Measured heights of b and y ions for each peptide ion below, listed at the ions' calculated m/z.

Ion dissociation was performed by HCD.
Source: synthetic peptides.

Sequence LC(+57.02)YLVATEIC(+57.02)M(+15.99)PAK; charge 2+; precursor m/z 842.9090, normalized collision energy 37
147.11 / 9 y1
218.15 / 6 y2
274.12 / 100 b2
315.20 / 49 y3
437.19 / 72 b3
462.24 / 9 y4
550.27 / 5 b4
622.27 / 13 y5
735.35 / 7 y6
864.40 / 5 y7
965.44 / 9 y8
1036.48 / 13 y9
1135.55 / 7 y10

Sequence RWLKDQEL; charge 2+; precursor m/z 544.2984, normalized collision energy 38
132.10 / 17 y1
261.14 / 4 y2
343.19 / 21 b2
350.20 / 20 b5²⁺
414.23 / 9 b6²⁺
456.27 / 100 b3
478.75 / 10 b7²⁺
584.37 / 35 b4
699.39 / 54 b5
827.45 / 17 b6
956.49 / 5 b7

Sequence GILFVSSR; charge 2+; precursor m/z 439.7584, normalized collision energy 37
171.11 / 38 b2
175.12 / 33 y1
262.15 / 8 y2
284.20 / 11 b3
349.18 / 40 y3
448.25 / 77 y4
595.32 / 100 y5
708.40 / 70 y6

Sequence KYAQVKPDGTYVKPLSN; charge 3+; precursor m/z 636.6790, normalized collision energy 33
133.06 / 25 y1
220.09 / 25 y2
292.17 / 18 b2
333.18 / 7 y3
363.20 / 4 b3
408.24 / 4 b7²⁺
430.23 / 100 y4
465.76 / 11 b8²⁺
491.26 / 7 b4
544.79 / 4 b10²⁺
558.32 / 43 y5
590.33 / 29 b5
595.81 / 14 y11²⁺
626.32 / 11 b11²⁺
657.39 / 18 y6
659.85 / 11 y12²⁺
675.86 / 7 b12²⁺
718.42 / 18 b6
739.90 / 4 b13²⁺
808.94 / 14 y15²⁺
820.46 / 11 y7
890.47 / 11 y16²⁺
978.53 / 7 y9
1093.55 / 4 y10
1190.61 / 21 y11

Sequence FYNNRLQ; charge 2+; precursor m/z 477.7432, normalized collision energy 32
147.08 / 7 y1
260.16 / 2 y2
311.14 / 5 b2
416.26 / 3 y3
530.30 / 12 y4
644.35 / 100 y5
695.33 / 8 b5
807.41 / 36 y6
808.41 / 16 b6

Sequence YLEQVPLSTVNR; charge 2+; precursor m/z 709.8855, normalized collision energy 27
277.15 / 16 b2
289.16 / 1 y2
393.73 / 6 y7²⁺
406.20 / 8 b3
443.26 / 1 y8²⁺
489.28 / 2 y4
534.26 / 15 b4
576.31 / 4 y5
633.32 / 14 b5
689.39 / 2 y6
786.45 / 100 y7
885.52 / 10 y8
1013.57 / 7 y9
1142.62 / 7 y10

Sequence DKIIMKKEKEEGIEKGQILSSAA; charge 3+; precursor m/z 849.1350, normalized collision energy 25
161.09 / 40 y2
244.13 / 60 b2
248.12 / 20 y3
335.16 / 40 y4
357.21 / 40 b3
448.24 / 20 y5
622.36 / 20 b10²⁺
686.88 / 40 b11²⁺
771.93 / 40 b13²⁺
836.45 / 40 b14²⁺
900.50 / 20 b15²⁺
1038.55 / 40 y19²⁺
1049.58 / 60 b18²⁺
1095.10 / 20 y20²⁺
1106.12 / 100 b19²⁺
1149.64 / 40 b20²⁺
1151.64 / 40 y21²⁺

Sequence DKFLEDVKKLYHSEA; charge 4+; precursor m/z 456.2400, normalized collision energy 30
219.10 / 5 y2
244.13 / 67 b2
306.13 / 10 y3
358.87 / 70 y9³⁺
391.20 / 100 b3
397.21 / 14 y10³⁺
443.19 / 12 y4
488.26 / 42 b8²⁺
504.28 / 65 b4
506.28 / 42 b12³⁺
526.94 / 18 y13³⁺
535.29 / 47 b13³⁺
537.80 / 46 y9²⁺
569.64 / 9 y14³⁺
578.30 / 47 b14³⁺
595.31 / 65 y10²⁺
633.32 / 37 b5
659.84 / 57 y11²⁺
716.38 / 34 y12²⁺
719.34 / 9 y6
748.35 / 48 b6
847.43 / 21 y7
975.53 / 8 y8